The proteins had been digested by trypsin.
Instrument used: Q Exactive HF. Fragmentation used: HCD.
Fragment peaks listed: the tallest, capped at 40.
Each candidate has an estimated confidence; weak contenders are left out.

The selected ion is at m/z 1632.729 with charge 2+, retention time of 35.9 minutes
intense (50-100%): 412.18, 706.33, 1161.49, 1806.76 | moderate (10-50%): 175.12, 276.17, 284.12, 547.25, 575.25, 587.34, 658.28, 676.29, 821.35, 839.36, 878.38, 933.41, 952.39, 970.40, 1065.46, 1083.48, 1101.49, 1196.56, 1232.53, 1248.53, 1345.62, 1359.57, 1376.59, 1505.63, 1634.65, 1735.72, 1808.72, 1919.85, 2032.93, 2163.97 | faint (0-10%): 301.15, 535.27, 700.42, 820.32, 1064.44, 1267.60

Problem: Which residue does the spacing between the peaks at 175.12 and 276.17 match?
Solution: It works out to 101.05, which fits threonine (T) (residue mass 101.05).

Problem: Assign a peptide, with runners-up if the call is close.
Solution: VYPGEQYTYMLLATEEQSPGEGDGNC[Carbamidomethyl]VTR (99%)

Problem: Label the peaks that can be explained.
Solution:
175.12	y1 +R
276.17	y2 +T
535.27	y4 +C[Carbamidomethyl]V
706.33	y6 +GN
878.38	y8 +GD
1064.44	y10 +GE
1161.49	y11 +P
1248.53	y12 +S
1376.59	y13 +Q
1505.63	y14 +E
1735.72	y16 +TE
1806.76	y17 +A
1919.85	y18 +L
2032.93	y19 +L
2163.97	y20 +M
1101.49	b9
1232.53	b10 +M
1345.62	b11 +L
1083.48	b9-H2O
284.12	internal-PGE
412.18	internal-PGEQ
575.25	internal-PGEQY
676.29	internal-PGEQYT

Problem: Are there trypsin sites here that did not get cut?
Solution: No missed cleavages.

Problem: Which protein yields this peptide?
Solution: Ceruloplasmin (CP, P00450), residues 149 to 177.

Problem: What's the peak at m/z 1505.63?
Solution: m/z 1505.63 = y14; the last 14 residues (EQSPGEGDGNCVTR), charge 1+.